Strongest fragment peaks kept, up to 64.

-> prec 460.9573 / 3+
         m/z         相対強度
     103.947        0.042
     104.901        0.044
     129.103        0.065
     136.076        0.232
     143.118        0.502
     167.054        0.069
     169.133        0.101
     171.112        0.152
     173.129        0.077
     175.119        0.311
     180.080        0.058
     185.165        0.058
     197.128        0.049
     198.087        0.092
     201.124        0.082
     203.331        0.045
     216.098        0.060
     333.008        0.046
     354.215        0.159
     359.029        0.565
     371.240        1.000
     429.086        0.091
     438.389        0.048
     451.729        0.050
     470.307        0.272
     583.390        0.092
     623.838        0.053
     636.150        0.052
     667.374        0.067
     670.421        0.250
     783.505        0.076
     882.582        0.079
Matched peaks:
175.119 y1+
371.240 y3+
470.307 y4+
583.390 y5+
670.421 y6+
783.505 y7+
882.582 y8+
171.112 b2+
354.215 y3-NH3+
143.118 a2+
169.133 int(VP-CO)
173.129 int(LS-CO)
197.128 int(VP)
198.087 int(NT-H2O)
201.124 int(LS)
216.098 int(NT)
Match: GLNTIVLSLVPVR, 99%
PTMs: none
Elemental formula: C63H113N17O17
Calculated monoisotopic mass: 1379.8500 Da
Precursor error: +0.0 ppm
Bonds covered: 8 of 12
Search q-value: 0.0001
Source protein: Fumarate reductase flavoprotein subunit (frdA, O06913)
Residues: 28-40
Precursor neutral mass: 1379.850 Da
Residues whose order the peaks leave open: G1-L2, N3-I5, P11-V12

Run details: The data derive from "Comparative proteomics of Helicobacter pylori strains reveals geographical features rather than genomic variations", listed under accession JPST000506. The sample: organism: Helicobacter pylori. The peptides come from proteins digested with trypsin.